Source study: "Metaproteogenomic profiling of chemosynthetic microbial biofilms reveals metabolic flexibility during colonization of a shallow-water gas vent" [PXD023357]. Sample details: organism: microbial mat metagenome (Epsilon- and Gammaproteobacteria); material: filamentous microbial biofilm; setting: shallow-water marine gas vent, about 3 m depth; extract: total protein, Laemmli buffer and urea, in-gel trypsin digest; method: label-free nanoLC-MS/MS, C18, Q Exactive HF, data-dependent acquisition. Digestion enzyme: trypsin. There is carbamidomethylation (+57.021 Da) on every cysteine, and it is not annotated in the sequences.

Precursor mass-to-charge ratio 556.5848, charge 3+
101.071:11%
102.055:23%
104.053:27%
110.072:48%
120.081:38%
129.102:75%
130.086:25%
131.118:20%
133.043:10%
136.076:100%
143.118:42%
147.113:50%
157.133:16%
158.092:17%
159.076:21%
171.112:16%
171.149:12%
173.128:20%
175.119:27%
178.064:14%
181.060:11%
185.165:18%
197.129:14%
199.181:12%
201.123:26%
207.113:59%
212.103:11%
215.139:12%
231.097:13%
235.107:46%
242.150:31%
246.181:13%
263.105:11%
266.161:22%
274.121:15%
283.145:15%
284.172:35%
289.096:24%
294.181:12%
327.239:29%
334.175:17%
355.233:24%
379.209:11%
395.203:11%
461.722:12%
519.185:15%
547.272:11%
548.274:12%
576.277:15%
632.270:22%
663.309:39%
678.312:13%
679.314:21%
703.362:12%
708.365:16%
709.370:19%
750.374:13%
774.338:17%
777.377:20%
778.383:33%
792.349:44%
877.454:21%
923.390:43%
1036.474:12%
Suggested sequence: ICQTEIMESYEHK (high)
PTMs: only the fixed ones
Elemental formula: C70H110N18O25S2
Precursor error: -0.3 ppm
Neutral mass: 1666.733 Da
Residues whose order the peaks leave open: I1-C2, Q3-E5
Fragment matches:
immonium Y: 136.076
y1-H2O: 129.102
y3^2: 207.113
y1: 147.113
immonium H: 110.072
y6: 792.349
y7: 923.390
y5: 663.309
y2: 284.172
immonium M: 104.053
y1-NH3: 130.086
immonium E: 102.055
b5: 632.270
y2-H2O: 266.161
y6-H2O: 774.338
y4: 576.277
b2: 274.121
int(CQTE): 519.185
y8: 1036.474
immonium Q: 101.071
y3-H2O: 395.203
immonium C(cam): 133.043
Probable second peptide in the scan: AYVVMGEDVK, charge 2, m/z 555.78; its peaks: b2 235.107, y2 246.181, b3 334.175, y5 547.272, y6 678.312, y7 777.377